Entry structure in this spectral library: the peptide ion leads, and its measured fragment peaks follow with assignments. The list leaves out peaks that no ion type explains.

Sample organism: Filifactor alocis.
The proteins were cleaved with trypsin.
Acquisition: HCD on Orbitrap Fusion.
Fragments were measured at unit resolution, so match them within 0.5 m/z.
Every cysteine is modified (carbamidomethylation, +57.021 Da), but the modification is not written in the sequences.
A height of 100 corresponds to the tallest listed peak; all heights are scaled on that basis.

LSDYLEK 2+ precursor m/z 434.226
> 147.15:79 <y_1>
> 173.10:47 <a_2>
> 183.05:7 <b_2-H2O>
> 201.08:24 <b_2>
> 258.13:27 <y_2-H2O>
> 276.03:27 <y_2>
> 389.20:28 <y_3>
> 451.22:9 <a_4>
> 479.21:13 <b_4>
> 552.25:43 <y_4>
> 553.21:8 <y_4 M+1>
> 667.32:32 <y_5>
> 668.27:13 <y_5 M+1>
> 754.25:100 <y_6>
> 755.34:42 <y_6 M+1>
Reliability: near certain

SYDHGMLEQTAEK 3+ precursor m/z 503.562
> 147.15:33 <y_1>
> 223.00:60 <a_2>
> 276.14:27 <y_2>
> 347.10:21 <y_3>
> 448.18:54 <y_4>
> 449.07:16 <y_4 M+1>
> 542.13:13 <b_5-H2O>
> 558.23:36 <y_5-H2O>
> 559.18:49 <y_5-NH3>
> 560.17:50 <b_5>
> 572.23:19 <y_10 2+>
> 576.16:37 <y_5>
> 577.31:19 <y_5 M+1>
> 629.91:21 <y_11 2+>
> 687.32:33 <y_6-H2O>
> 691.19:100 <b_6>
> 692.13:39 <b_6 M+1>
> 705.30:67 <y_6>
> 804.33:55 <b_7>
> 805.37:36 <b_7 M+1>
> 818.37:14 <y_7>
> 933.28:25 <b_8>
Reliability: near certain

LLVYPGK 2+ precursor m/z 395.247
> 147.14:10 <y_1>
> 199.16:35 <a_2>
> 204.19:12 <y_2>
> 227.16:6 <b_2>
> 301.08:100 <y_3>
> 308.10:23 <b_3-H2O>
> 563.27:3 <y_5>
Reliability: very likely